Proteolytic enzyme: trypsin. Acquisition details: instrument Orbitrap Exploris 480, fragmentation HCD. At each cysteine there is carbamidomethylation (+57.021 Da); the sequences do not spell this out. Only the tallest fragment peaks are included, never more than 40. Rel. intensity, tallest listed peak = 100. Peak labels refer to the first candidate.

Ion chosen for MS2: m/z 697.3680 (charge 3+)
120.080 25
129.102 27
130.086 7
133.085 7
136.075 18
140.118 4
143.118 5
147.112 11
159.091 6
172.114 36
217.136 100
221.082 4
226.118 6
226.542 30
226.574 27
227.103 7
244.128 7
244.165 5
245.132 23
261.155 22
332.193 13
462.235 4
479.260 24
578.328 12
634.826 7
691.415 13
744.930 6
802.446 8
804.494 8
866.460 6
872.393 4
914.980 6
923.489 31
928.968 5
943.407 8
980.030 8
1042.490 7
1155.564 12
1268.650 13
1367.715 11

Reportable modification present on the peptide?
Negative.

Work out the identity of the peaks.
{"120.080": "imm. F", "129.102": "y1-H2O", "130.086": "y1-NH3", "147.112": "y1", "217.136": "a2", "244.128": "y2-NH3", "245.132": "b2", "261.155": "y2", "332.193": "y3", "462.235": "y4-NH3", "479.260": "y4", "578.328": "y5", "691.415": "y6", "804.494": "y7", "866.460": "y15++", "914.980": "y16-NH3++", "923.489": "y16++", "980.030": "y17++"}

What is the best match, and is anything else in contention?
MLNEDELRDAVLLVFANK [secure, 99%]